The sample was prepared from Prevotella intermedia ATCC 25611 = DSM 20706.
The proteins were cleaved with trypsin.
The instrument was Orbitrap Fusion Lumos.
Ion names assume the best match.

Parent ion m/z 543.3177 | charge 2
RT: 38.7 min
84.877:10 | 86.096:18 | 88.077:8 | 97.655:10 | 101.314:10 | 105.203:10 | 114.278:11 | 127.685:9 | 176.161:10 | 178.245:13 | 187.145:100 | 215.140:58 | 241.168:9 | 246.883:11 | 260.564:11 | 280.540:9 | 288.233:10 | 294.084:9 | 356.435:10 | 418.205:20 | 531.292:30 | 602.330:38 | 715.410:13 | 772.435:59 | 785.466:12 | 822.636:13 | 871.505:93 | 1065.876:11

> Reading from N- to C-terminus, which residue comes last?
That is arginine (R).

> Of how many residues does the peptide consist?
11 residues in total.

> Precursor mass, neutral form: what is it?
1084.621 Da, where the mass equals 2 times (m/z − 1.00728).

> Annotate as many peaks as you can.
418.205 -> y4 | 531.292 -> y5 +I | 602.330 -> y6 +A | 715.410 -> y7 +L | 772.435 -> y8 +G | 871.505 -> y9 +V | 215.140 -> b2 +TI | 187.145 -> a2 | 86.096 -> L/I immonium

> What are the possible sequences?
{"TIVGLAIEGGR": "99%"}

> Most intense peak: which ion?
Peak m/z 187.145 -> a2: the first 2 residues (TI), charge 1+, minus CO.